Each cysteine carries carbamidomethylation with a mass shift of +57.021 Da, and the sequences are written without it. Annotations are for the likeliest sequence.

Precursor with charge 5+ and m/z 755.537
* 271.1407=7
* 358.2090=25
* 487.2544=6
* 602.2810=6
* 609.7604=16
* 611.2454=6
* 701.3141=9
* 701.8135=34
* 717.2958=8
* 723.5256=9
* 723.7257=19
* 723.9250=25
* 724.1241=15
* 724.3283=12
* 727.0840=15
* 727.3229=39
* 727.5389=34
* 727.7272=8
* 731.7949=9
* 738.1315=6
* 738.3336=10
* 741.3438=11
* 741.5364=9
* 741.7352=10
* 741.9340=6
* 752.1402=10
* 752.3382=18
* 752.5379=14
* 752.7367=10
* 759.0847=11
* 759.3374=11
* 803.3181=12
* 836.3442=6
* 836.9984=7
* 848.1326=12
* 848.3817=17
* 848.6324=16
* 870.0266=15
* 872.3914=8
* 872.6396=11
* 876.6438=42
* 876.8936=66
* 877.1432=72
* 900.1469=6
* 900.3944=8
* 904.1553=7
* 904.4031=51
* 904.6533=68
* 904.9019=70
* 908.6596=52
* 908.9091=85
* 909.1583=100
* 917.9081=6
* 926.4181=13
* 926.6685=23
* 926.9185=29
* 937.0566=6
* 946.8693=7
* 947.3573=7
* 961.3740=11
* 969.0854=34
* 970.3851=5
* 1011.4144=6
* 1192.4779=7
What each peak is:
m/z 969.09: y26^3
m/z 358.21: y4
m/z 752.34: prec-NH3^5 13C
m/z 609.76: y11^2
m/z 870.03: y23^3
m/z 752.54: prec-NH3^5 13C2
m/z 803.32: y21^3
m/z 724.33: b7-NH3
m/z 741.34: b7
m/z 961.37: y9
m/z 752.74: prec-NH3^5 13C3
m/z 752.14: prec-NH3^5
m/z 731.79: y13^2
m/z 717.30: y7
m/z 271.14: b3
m/z 946.87: y17^2
m/z 602.28: y6
m/z 836.34: y22^3
m/z 487.25: y5
m/z 611.25: b6-NH3
First choice: AAQNNEIKPTVTVEEEKEDADEDEKDEDDEPGGK (prob. 90%)
Modified residues: none; Share of listed intensity explained: 19%; Cleavages seen: 14 of 33; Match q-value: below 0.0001; Observed mass: 3772.649 Da

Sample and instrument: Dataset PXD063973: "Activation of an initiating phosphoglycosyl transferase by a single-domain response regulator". Source organism: Myxococcus xanthus DK 1622. Recorded for this sample: strain: DK1622 background; material: cells. Digested with trypsin. Spectra were acquired by HCD fragmentation; the instrument was Orbitrap Exploris 480.